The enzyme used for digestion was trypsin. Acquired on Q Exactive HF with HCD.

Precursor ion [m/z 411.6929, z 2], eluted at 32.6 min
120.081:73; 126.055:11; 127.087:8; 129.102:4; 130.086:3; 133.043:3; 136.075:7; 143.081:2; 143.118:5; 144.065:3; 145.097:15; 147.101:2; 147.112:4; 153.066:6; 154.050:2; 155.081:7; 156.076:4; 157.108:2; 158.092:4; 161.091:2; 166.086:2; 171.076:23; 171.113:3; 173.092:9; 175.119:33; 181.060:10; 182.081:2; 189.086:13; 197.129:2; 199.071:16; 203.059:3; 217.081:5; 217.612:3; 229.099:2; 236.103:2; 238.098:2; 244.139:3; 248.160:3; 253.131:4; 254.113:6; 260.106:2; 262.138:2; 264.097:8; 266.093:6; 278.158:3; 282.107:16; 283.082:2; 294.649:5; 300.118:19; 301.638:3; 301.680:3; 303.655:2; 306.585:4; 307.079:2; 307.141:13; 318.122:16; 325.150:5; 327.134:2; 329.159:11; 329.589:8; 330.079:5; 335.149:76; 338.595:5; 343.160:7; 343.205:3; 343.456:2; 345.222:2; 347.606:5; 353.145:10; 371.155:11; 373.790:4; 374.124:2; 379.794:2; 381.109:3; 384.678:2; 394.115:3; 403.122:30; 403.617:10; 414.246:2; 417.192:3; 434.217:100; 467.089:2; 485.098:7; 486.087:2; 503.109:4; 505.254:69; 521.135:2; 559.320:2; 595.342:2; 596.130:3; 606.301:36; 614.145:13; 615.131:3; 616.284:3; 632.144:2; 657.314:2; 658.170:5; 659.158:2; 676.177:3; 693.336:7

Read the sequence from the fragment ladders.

The precursor's neutral mass is 821.371 Da, given m/z 411.6929 and charge 2+.

y ladder, starting at 19.018 for water plus a proton, read from the C-terminus:
y1 175.119: +156.101 = R
y2 335.149: +160.030 = C(+57.02)
y3 434.217: +99.068 = V
y4 505.254: +71.037 = A
y5 606.301: +101.047 = T
y6 693.336: +87.035 = S
Delta mass, final y ion to intact peptide (MH+): 129.04 = E

The spectrum is assigned to ESTAVC(+57.02)R, calculated mass 821.370 Da.

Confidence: high
Ion assignments: Imm-C(cam) 133.043, internal-AV-CO 143.118, internal-TA-CO 145.097, internal-TA-H2O 155.081, y(1)-H2O 157.108, y(1)-NH3 158.092, internal-AV 171.113, internal-TA 173.092, y(1) 175.119, a(2) 189.086, b(2)-H2O 199.071, b(2) 217.081, y(4)^2 253.131, internal-VC(+57.02) 260.106, y(5)-H2O^2 294.649, b(3)-H2O 300.118, y(5)^2 303.655, y(2)-NH3 318.122, y(2) 335.149, b(4)-H2O 371.155, y(3)-NH3 417.192, y(3) 434.217, y(4) 505.254, y(5) 606.301, y(6) 693.336